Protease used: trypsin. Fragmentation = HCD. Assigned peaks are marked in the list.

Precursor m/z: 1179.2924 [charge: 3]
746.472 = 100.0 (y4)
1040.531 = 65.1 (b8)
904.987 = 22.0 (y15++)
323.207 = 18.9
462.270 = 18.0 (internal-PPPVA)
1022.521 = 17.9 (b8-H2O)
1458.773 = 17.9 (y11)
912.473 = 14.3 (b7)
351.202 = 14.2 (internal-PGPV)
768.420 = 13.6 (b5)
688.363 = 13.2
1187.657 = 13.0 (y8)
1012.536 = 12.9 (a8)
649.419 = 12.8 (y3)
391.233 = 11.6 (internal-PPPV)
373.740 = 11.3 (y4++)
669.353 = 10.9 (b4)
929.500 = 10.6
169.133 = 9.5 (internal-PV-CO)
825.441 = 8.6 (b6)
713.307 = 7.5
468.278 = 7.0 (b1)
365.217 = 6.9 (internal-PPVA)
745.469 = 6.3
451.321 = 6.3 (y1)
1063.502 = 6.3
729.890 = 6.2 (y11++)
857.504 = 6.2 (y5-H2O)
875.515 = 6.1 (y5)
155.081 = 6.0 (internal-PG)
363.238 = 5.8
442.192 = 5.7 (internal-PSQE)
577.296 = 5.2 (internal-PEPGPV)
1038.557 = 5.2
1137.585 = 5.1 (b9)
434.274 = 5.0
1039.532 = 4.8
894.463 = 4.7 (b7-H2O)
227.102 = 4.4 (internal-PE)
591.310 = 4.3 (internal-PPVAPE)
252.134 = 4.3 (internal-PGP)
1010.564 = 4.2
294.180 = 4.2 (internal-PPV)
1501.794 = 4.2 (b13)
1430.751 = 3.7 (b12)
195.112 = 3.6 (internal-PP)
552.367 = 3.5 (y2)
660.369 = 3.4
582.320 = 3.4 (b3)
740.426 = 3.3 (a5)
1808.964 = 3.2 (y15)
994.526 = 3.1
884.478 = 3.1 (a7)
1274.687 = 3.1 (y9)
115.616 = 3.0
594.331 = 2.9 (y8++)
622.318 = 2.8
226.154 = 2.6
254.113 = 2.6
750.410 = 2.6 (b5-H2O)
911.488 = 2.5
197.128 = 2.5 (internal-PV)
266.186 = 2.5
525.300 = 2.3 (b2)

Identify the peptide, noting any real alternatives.
[+304.2071]-YGGSVGSQPPPVAPEPGPVPSSPSQEPPTK[+304.2071]
Match confidence: 99%

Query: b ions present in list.
b1, b2, b3, b4, b5, b6, b7, b8, b9, b12 and b13.